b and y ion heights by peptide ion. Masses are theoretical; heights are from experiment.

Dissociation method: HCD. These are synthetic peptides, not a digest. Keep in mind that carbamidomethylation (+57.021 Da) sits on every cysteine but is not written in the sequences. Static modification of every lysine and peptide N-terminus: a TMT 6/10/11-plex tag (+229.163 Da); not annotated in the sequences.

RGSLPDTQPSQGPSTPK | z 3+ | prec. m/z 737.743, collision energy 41
237.168 50 y2++
265.666 20 b3++
322.208 40 b4++
370.734 40 b5++
376.276 200 y1
379.734 20 y5++
386.271 60 b1
428.248 509 b6++
473.328 999 y2
478.772 60 b7++
530.325 40 b3
542.801 180 b8++
574.376 90 y3
591.327 20 b9++
634.843 20 b10++
643.409 110 b4
661.408 90 y4
740.462 20 b5
758.461 160 y5
815.482 180 y6
855.489 340 b6
943.541 20 y7
956.536 90 b7
1030.573 40 y8
1084.595 110 b8
1127.626 30 y9
1268.680 20 b10

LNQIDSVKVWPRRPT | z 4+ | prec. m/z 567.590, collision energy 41
217.118 91 y2
313.690 30 y5++
343.254 439 b1
373.219 76 y3
406.730 15 y6++
456.621 15 y9+++
457.297 757 b2
485.631 696 y10+++
523.974 15 y11+++
529.320 15 y4
561.668 45 y12+++
585.356 999 b3
604.354 30 y13+++
626.373 272 y5
632.380 45 b12+++
634.893 30 y8++
642.369 166 y14+++
678.916 303 b8++
684.427 121 y9++
727.943 242 y10++
728.450 272 b9++
785.457 212 y11++
812.453 45 y6
813.467 469 b5
841.999 91 y12++
900.499 91 b6
911.521 30 y7
963.050 61 y14++
999.567 45 b7

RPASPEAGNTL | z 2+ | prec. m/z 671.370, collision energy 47
132.102 250 y1
233.150 360 y2
369.727 90 b5++
386.271 599 b1
434.248 999 b6++
469.766 250 b7++
483.324 30 b2
498.277 390 b8++
554.361 80 b3
555.299 170 b9++
641.393 100 b4
701.346 10 y7
738.446 20 b5
867.489 300 b6
938.526 70 b7
995.547 140 b8
1109.590 70 b9

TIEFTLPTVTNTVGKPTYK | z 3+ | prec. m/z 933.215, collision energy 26
331.218 160 b1
376.276 170 y1
444.302 110 b2
539.339 60 y2
547.852 50 y5++
573.345 210 b3
576.363 140 y6++
625.897 70 y7++
640.387 20 y3
676.421 70 y8++
720.413 150 b4
733.443 60 y9++
737.440 589 y4
783.966 90 y10++
821.461 290 b5
833.501 40 y11++
884.024 20 y12++
932.551 999 y13++
934.545 430 b6
989.093 80 y14++
1031.103 280 b15++
1031.597 230 b7
1039.617 70 y15++
1094.697 40 y5
1113.151 60 y16++
1130.154 20 b17++
1132.645 60 b8
1151.719 220 y6
1177.672 50 y17++
1211.685 20 b18++
1231.714 40 b9
1234.214 30 y18++
1250.787 70 y7
1332.761 20 b10
1351.835 40 y8
1446.804 10 b11
1465.878 40 y9
1547.852 10 b12
1566.926 50 y10
1646.920 20 b13
1864.094 50 y13

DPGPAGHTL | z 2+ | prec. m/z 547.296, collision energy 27
233.150 120 y2
345.197 509 b1
370.208 80 y3
427.230 50 y4
431.224 779 b7++
481.748 999 b8++
499.271 40 b3
595.320 10 y6
596.324 10 b4
667.361 110 b5
724.383 300 b6
749.394 250 y8
861.442 90 b7

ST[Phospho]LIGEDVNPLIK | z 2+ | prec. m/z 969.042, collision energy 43
317.202 290 b1
376.276 999 y1
489.360 470 y2
498.216 90 b2
514.321 60 y7++
602.444 70 y3
611.300 40 b3
699.497 569 y4
724.384 60 b4
813.540 90 y5
912.608 50 y6
1025.475 50 b7
1213.699 40 y9

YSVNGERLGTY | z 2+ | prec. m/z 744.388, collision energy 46
182.081 290 y1
283.129 140 y2
393.234 589 b1
480.266 999 b2
548.275 50 y10++
579.334 490 b3
609.336 170 y5
693.377 410 b4
738.378 40 y6
750.398 310 b5
795.400 70 y7
879.441 300 b6
909.442 60 y8
1008.511 60 y9
1095.543 130 y10

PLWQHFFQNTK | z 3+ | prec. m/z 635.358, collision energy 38
376.276 340 y1
433.750 10 y5++
440.307 410 b2
446.256 869 b5++
477.323 300 y2
519.790 250 b6++
575.814 40 y7++
591.366 460 y3
593.324 60 b7++
626.386 370 b3
657.353 30 b8++
714.375 10 b9++
719.425 300 y4
754.445 999 b4
866.493 370 y5
891.504 130 b5
1013.562 120 y6
1038.572 20 b6
1150.621 20 y7

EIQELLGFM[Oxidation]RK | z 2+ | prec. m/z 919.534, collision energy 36
359.213 999 b1
376.276 444 y1
472.297 444 b2
532.377 111 y2
600.355 333 b3
729.398 666 b4
842.482 666 b5
883.502 222 y5
955.566 444 b6
1012.588 222 b7
1159.656 111 b8